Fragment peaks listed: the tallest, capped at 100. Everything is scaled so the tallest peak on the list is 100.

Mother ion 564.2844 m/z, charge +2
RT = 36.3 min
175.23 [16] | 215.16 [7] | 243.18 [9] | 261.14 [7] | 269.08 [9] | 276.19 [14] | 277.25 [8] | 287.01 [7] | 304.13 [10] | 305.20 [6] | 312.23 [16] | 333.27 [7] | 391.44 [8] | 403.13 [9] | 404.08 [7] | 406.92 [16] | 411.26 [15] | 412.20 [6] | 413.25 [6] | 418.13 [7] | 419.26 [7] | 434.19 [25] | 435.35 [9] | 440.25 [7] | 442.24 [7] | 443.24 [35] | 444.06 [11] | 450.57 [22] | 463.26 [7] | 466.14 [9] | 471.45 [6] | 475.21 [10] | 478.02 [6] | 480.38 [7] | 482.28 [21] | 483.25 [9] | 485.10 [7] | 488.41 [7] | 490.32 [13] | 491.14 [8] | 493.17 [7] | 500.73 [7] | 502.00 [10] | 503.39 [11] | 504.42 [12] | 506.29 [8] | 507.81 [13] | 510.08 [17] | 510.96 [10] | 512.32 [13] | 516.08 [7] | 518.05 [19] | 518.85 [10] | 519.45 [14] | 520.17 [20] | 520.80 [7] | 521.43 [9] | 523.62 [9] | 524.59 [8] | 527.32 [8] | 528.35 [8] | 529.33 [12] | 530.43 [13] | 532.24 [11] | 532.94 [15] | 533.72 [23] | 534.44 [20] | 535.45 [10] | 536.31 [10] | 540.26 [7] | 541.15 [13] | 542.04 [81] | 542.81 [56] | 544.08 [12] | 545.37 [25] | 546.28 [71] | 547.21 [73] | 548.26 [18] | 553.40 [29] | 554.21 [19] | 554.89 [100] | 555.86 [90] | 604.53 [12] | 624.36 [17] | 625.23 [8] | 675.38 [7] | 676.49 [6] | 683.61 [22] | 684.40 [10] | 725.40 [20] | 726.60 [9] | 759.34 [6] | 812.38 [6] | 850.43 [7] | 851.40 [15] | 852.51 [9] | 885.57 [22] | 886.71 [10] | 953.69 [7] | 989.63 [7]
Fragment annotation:
175.23	y1
215.16	a2
243.18	b2
312.23	y2
403.13	b3
411.26	y3
443.24	y8^2
482.28	y4
483.25	y4 M+1
507.81	y9^2
536.31	y5-NH3
553.40	y5
554.89	p-H2O^2
624.36	y6
625.23	y6 M+1
725.40	y7
726.60	y7 M+1
885.57	y8
886.71	y8 M+1
Call: LEC[Carbamidomethyl]TAAAVHR (99%)
Modified residues: carbamidomethylation on C3 | Calculated mass: 1126.5553 Da | Precursor error: -1.0 ppm | Explained intensity: 24% | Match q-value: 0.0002 | Protein's organism: Myxococcus xanthus | Observed mass: 1126.554 Da

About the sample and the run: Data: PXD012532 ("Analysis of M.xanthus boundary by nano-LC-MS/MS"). The sample under study is from Myxococcus xanthus DK 1622. Sample details: strain: DK1622; material: colony cells from interaction zone; medium: CTT agar (1.5%); pairing: wild type with wild type (non-boundary); genotype: wild type. The proteins had been digested by trypsin. The fragmentation method was CID, and the measurements were made on LTQ Orbitrap Velos. Fragments were measured at unit resolution, so match them within 0.5 m/z.